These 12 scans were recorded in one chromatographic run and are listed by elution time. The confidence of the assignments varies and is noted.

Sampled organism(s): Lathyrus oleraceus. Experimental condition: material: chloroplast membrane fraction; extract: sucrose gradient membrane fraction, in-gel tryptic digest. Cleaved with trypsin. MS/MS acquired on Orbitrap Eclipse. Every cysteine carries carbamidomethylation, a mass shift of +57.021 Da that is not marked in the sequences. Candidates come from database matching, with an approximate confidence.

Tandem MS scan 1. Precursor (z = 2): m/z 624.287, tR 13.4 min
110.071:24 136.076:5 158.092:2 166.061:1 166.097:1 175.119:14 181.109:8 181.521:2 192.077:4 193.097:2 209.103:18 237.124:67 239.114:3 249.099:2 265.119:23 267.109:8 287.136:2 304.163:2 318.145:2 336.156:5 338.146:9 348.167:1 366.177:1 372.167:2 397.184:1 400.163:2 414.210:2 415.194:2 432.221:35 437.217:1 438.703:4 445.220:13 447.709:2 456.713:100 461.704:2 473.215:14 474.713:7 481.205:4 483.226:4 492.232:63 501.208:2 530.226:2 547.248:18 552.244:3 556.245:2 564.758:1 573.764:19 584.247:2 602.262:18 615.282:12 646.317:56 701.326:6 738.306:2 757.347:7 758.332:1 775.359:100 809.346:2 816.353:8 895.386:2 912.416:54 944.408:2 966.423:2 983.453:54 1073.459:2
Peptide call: TYAHEVDQER
Confidence: very high, 99%
Modifications: none
Peak assignments: Imm-H 110.07 | Imm-Y 136.08 | y1-NH3 158.09 | y1 175.12 | AH-CO internal 181.11 | AH internal 209.10 | a2 237.12 | HE-CO internal 239.11 | HE-H2O internal 249.10 | b2 265.12 | HE internal 267.11 | y2-NH3 287.14 | y2 304.16 | b3-H2O 318.15 | b3 336.16 | AHE internal 338.15 | HEV-H2O internal 348.17 | HEV internal 366.18 | YAH internal 372.17 | y3-H2O 414.21 | y3-NH3 415.19 | y3 432.22 | AHEV internal 437.22 | a4 445.22 | y7-H2O²⁺ 447.71 | y7²⁺ 456.71 | b4 473.22 | HEVD internal 481.21 | y8-H2O²⁺ 483.23 | y8²⁺ 492.23 | YAHE internal 501.21 | y4-NH3 530.23 | y4 547.25 | y9-H2O²⁺ 564.76 | y9²⁺ 573.76 | b5-H2O 584.25 | b5 602.26 | parent-H2O²⁺ 615.28 | y5 646.32 | b6 701.33 | y6-H2O 757.35 | y6-NH3 758.33 | y6 775.36 | b7 816.35 | y7-NH3 895.39 | y7 912.42 | b8 944.41 | y8-NH3 966.42 | y8 983.45 | b9 1073.46

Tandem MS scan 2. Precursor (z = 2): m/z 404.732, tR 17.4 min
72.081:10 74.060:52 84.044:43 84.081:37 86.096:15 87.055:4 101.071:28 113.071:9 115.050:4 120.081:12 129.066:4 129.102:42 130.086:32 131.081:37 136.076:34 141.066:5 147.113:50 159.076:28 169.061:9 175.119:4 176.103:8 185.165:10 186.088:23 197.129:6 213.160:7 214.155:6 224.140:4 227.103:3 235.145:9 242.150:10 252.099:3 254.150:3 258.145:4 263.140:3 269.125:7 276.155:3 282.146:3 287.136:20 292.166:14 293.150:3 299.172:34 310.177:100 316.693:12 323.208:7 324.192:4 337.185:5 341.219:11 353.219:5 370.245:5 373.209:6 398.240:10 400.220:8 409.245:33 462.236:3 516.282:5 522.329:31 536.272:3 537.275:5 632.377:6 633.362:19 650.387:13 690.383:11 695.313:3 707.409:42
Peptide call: TGQLVYK
Confidence: moderate, 70%
Alternatives: TGQIVYK, very low, 30%
Leucine and isoleucine cannot be told apart here.
Peak assignments (first sequence): Imm-V 72.08 | a1 74.06 | Imm-Q-NH3 84.04 | Imm-K-NH3 84.08 | Imm-L/I 86.10 | Imm-Q 101.07 | y1-H2O 129.10 | y1-NH3 130.09 | a2 131.08 | Imm-Y 136.08 | b2-H2O 141.07 | y1 147.11 | b2 159.08 | LV-CO internal 185.17 | GQ internal 186.09 | LV internal 213.16 | QL-CO internal 214.16 | VY-CO internal 235.15 | QL internal 242.15 | VY internal 263.14 | b3-H2O 269.13 | b3 287.14 | y2-H2O 292.17 | y2-NH3 293.15 | GQL internal 299.17 | y2 310.18 | QLV internal 341.22 | GQLV internal 398.24 | b4 400.22 | y3 409.25 | y4 522.33 | y5-NH3 633.36 | y5 650.39 | y6-NH3 690.38 | y6 707.41

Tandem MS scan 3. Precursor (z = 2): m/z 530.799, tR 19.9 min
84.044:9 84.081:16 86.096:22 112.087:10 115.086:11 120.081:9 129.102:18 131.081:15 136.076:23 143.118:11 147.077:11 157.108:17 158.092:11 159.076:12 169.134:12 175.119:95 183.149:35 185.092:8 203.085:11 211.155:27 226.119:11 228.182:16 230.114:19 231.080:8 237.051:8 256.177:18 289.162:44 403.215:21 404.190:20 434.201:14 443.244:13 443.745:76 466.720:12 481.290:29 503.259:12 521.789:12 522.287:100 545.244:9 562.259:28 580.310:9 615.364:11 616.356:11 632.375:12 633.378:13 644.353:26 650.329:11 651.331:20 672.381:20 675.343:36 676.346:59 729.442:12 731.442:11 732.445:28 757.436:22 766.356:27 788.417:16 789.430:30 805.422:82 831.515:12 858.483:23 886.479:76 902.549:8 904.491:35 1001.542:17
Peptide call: RVPQYLER
Confidence: very high, 99%
Modifications: none
Peak assignments: Imm-E-H2O 84.04 | Imm-L/I 86.10 | Imm-R-NH3 112.09 | Imm-Y 136.08 | y1-H2O 157.11 | y1-NH3 158.09 | y1 175.12 | PQ internal 226.12 | a2 228.18 | b2 256.18 | y6²⁺ 403.22 | b7²⁺ 443.75 | b4 481.29 | parent-H2O²⁺ 521.79 | parent-NH3²⁺ 522.29 | y4 580.31 | a5 616.36 | b5 644.35 | a6 729.44 | b6 757.44 | y6 805.42 | a7 858.48 | b7 886.48 | y7 904.49

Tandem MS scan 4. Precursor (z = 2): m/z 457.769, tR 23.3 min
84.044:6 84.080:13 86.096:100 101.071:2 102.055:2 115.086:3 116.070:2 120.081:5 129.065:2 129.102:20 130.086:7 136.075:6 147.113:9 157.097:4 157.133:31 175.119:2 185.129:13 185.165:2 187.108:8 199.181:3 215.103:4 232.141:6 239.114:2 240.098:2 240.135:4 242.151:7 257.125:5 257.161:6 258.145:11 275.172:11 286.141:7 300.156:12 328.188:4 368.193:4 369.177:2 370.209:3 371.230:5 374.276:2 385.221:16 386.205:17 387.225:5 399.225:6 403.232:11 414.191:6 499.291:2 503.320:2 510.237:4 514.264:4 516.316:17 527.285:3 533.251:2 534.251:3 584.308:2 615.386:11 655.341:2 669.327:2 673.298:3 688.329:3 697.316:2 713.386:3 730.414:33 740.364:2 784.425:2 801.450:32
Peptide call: IADVIQQK
Confidence: very high, 99%
Modifications: none
Peak assignments: Imm-Q-NH3 84.04 | Imm-K-NH3 84.08 | Imm-L/I 86.10 | Imm-Q 101.07 | y1-H2O 129.10 | y1-NH3 130.09 | y1 147.11 | a2 157.13 | b2 185.13 | DV-CO internal 187.11 | DV internal 215.10 | IQ internal 242.15 | QQ internal 257.13 | y2-H2O 257.16 | y2-NH3 258.15 | y2 275.17 | ADV internal 286.14 | b3 300.16 | DVI internal 328.19 | IQQ internal 370.21 | a4 371.23 | y3-H2O 385.22 | y3-NH3 386.21 | b4 399.23 | y3 403.23 | y4-NH3 499.29 | y4 516.32 | y5 615.39 | y6-NH3 713.39 | y6 730.41 | y7-NH3 784.43 | y7 801.45

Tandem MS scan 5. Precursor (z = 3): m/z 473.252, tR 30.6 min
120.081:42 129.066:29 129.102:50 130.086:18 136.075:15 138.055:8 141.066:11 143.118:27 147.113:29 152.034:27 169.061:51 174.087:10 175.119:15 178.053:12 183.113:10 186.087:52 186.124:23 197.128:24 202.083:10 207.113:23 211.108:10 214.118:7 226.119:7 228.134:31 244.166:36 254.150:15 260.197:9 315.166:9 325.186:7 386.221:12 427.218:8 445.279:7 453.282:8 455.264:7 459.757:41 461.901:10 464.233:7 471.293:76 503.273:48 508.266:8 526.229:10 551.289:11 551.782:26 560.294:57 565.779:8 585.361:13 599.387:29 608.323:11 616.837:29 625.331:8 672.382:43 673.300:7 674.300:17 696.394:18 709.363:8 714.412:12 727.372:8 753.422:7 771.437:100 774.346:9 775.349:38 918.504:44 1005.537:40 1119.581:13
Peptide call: GQINSFGDKPGGLK
Confidence: very high, 99%
Modifications: none
Peak assignments: Imm-F 120.08 | y1-H2O 129.10 | y1-NH3 130.09 | y1 147.11 | b2-NH3 169.06 | NS-CO internal 174.09 | b2 186.09 | NS internal 202.08 | IN internal 228.13 | y2 260.20 | INS internal 315.17 | PGGL internal 325.19 | y8²⁺ 386.22 | y9²⁺ 459.76 | y5 471.29 | y10²⁺ 503.27 | y11-H2O²⁺ 551.29 | y11-NH3²⁺ 551.78 | y11²⁺ 560.29 | y6 599.39 | y12-NH3²⁺ 608.32 | y12²⁺ 616.84 | y7 714.41 | y8-H2O 753.42 | y8 771.44 | y9 918.50 | y10 1005.54 | y11 1119.58

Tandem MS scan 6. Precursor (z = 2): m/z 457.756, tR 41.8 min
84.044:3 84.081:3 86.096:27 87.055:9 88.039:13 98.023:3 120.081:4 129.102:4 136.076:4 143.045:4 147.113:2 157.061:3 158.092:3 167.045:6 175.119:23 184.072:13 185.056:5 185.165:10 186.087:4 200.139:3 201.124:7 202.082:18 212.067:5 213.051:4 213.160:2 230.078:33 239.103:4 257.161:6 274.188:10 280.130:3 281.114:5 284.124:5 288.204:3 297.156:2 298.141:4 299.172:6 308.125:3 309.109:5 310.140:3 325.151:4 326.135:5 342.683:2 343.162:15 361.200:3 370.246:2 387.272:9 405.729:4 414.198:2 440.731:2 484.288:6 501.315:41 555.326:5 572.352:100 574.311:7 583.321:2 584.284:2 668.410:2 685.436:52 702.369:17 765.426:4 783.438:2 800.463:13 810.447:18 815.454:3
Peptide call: NDLANIVR
Confidence: very high, 99%
Modifications: none
Peak assignments: Imm-L/I 86.10 | a1 87.06 | Imm-D 88.04 | y1-NH3 158.09 | y1 175.12 | IV-CO internal 185.17 | AN internal 186.09 | a2 202.08 | b2-H2O 212.07 | b2-NH3 213.05 | IV internal 213.16 | b2 230.08 | y2-NH3 257.16 | y2 274.19 | LAN internal 299.17 | b3-H2O 325.15 | b3-NH3 326.14 | b3 343.16 | y3-NH3 370.25 | y3 387.27 | b4 414.20 | y4-NH3 484.29 | y4 501.32 | y5-NH3 555.33 | y5 572.35 | y6-NH3 668.41 | y6 685.44 | y7-NH3 783.44 | y7 800.46

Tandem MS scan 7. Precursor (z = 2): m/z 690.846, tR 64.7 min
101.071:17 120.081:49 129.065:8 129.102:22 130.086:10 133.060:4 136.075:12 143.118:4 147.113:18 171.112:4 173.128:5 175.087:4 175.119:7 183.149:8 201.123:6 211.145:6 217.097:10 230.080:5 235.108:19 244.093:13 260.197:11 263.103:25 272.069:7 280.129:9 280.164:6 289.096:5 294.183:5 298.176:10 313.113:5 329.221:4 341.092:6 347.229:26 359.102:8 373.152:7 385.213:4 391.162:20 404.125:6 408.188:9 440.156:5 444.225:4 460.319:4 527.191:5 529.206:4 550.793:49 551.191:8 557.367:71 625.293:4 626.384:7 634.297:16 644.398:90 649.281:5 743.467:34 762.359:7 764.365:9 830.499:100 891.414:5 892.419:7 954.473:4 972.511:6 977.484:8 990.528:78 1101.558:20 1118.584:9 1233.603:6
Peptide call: FDQCSVSPLSLK
Confidence: very high, 99%
Modifications: only the fixed ones
Peak assignments: Imm-Q 101.07 | Imm-F 120.08 | y1-H2O 129.10 | y1-NH3 130.09 | y1 147.11 | LS-CO internal 173.13 | PL-CO internal 183.15 | LS internal 201.12 | PL internal 211.15 | a2 235.11 | DQ internal 244.09 | y2 260.20 | b2 263.10 | SPL-H2O internal 280.16 | QC internal 289.10 | SPL internal 298.18 | y3-H2O 329.22 | y3 347.23 | b3-H2O 373.15 | b3 391.16 | DQC internal 404.13 | y10-H2O²⁺ 550.79 | b4 551.19 | y5 557.37 | y6-H2O 626.38 | y6 644.40 | y7 743.47 | y8 830.50 | y9-H2O 972.51 | y9 990.53 | y10-NH3 1101.56 | y10 1118.58

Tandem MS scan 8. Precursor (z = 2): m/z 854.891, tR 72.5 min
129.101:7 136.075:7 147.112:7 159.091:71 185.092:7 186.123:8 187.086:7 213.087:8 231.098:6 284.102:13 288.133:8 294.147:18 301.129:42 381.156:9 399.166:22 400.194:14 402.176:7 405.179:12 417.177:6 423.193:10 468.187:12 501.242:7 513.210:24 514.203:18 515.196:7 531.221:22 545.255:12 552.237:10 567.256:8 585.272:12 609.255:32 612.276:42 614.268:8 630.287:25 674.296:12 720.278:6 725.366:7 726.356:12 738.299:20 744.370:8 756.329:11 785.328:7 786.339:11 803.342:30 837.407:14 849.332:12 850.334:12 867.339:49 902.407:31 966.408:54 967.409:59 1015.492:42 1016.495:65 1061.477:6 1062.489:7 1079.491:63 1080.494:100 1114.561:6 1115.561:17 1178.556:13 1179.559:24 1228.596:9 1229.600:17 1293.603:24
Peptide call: ETWNVLVEEGEEM(ox)K
Confidence: very high, 99%
Modifications: oxidation on M13
Peak assignments: y1-H2O 129.10 | y1 147.11 | Imm-W 159.09 | b2-H2O 213.09 | b2 231.10 | TW internal 288.13 | y2 294.15 | WN internal 301.13 | b3-H2O 399.17 | TWN internal 402.18 | y3-H2O 405.18 | b3 417.18 | y3 423.19 | TWNV internal 501.24 | b4-H2O 513.21 | b4 531.22 | y5-CH4SO 545.26 | y4 552.24 | y5 609.26 | b5-H2O 612.28 | b5 630.29 | y6-CH4SO 674.30 | y6-H2O 720.28 | b6-H2O 725.37 | y6 738.30 | y7-CH4SO 803.34 | y7-H2O 849.33 | y7-H2O 13C 850.33 | y7 867.34 | y8-CH4SO 902.41 | y8 966.41 | y8 13C 967.41 | y9-CH4SO 1015.49 | y9-H2O 1061.48 | y9-H2O 13C 1062.49 | y9 1079.49 | y10-CH4SO 1114.56 | y10 1178.56

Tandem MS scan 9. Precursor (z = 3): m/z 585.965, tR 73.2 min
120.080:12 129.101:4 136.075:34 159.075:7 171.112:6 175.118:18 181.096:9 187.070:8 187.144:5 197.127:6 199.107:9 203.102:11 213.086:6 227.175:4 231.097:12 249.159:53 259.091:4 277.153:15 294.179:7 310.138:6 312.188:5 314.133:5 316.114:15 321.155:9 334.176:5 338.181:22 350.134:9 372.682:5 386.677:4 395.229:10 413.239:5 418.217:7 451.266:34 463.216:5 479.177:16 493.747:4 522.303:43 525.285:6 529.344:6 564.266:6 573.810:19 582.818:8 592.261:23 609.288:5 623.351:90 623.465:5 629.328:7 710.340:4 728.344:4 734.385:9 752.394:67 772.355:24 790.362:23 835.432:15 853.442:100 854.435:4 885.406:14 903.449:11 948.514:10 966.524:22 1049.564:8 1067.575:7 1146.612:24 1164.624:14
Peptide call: IYGEEPTLTETALYR
Confidence: very high, 99%
Modifications: none
Peak assignments: Imm-Y 136.08 | GE-CO internal 159.08 | PT-CO internal 171.11 | y1 175.12 | PT-H2O internal 181.10 | GE internal 187.07 | PT internal 199.11 | TE-CO internal 203.10 | TE-H2O internal 213.09 | TE internal 231.10 | a2 249.16 | EE internal 259.09 | b2 277.15 | GEE internal 316.11 | y2-NH3 321.16 | b3 334.18 | y2 338.18 | YGE internal 350.13 | PTLT internal 413.24 | y7-H2O²⁺ 418.22 | y3 451.27 | b4 463.22 | YGEE internal 479.18 | y4 522.30 | y9-H2O²⁺ 525.29 | a5 564.27 | y10-H2O²⁺ 573.81 | y10²⁺ 582.82 | b5 592.26 | y5 623.35 | y6-H2O 734.39 | y6 752.39 | b7-H2O 772.36 | b7 790.36 | y7-H2O 835.43 | y7 853.44 | b8 903.45 | y8-H2O 948.51 | y8 966.52 | y9-H2O 1049.56 | y9 1067.58 | y10-H2O 1146.61 | y10 1164.62

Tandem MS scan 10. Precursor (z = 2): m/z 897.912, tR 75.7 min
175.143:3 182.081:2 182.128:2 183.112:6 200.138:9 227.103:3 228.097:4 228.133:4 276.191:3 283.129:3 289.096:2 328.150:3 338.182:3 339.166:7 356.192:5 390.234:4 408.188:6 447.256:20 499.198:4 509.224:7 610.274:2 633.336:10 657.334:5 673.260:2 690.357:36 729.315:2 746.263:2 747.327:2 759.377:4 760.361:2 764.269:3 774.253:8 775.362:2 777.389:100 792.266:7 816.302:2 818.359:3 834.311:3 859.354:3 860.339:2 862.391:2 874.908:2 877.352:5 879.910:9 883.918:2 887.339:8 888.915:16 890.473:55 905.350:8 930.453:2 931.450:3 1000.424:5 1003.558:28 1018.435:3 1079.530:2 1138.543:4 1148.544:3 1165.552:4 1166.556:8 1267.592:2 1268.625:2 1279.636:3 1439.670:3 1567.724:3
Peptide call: none found
Seems to contain ions of: QVQCISFIAHTPETY/2 at m/z 897.43, with y1 182.08 | b2 228.13 | y2 283.13 | b3 356.19 | y4 509.22 | y5 610.27 | y6 747.33 | y8 931.45 | y10 1165.55

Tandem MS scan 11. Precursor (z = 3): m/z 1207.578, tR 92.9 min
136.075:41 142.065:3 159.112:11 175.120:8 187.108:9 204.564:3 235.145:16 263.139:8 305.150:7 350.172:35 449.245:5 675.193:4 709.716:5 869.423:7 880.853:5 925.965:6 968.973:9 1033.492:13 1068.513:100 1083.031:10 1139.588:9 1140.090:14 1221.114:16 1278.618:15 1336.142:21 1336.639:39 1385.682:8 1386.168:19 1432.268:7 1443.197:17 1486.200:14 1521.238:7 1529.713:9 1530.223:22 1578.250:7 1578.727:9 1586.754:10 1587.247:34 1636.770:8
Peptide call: SVYVNSSNVDDYLVESITRPAQDPNAGEVYYR
Confidence: high, 90%
Modifications: none
Peak assignments: Imm-Y 136.08 | a2 159.11 | y1 175.12 | b2 187.11 | VY-CO internal 235.15 | VY internal 263.14 | b3 350.17 | b4 449.25 | y17²⁺ 968.97 | y18²⁺ 1033.49 | y9 1068.51 | y19²⁺ 1083.03 | y20²⁺ 1139.59 | y20²⁺ 13C 1140.09 | y21²⁺ 1221.11 | y22²⁺ 1278.62 | y23²⁺ 1336.14 | y23²⁺ 13C 1336.64 | y24²⁺ 1385.68 | y26²⁺ 1486.20 | y27-NH3²⁺ 1521.24 | y27²⁺ 1529.71 | y27²⁺ 13C 1530.22 | y28-NH3²⁺ 1578.25 | y28²⁺ 1586.75 | y28²⁺ 13C 1587.25

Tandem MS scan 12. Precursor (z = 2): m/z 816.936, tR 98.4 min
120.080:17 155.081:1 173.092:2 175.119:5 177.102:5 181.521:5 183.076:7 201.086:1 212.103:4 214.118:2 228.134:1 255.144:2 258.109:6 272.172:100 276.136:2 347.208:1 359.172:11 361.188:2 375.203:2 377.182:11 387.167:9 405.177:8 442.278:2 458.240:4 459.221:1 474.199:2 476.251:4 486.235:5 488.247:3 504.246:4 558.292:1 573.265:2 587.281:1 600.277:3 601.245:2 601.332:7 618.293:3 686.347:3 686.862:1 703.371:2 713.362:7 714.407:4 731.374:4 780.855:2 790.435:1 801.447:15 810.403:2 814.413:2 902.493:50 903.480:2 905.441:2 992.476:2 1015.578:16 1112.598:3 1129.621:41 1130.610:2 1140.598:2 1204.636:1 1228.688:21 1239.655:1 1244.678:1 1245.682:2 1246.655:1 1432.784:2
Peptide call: unidentified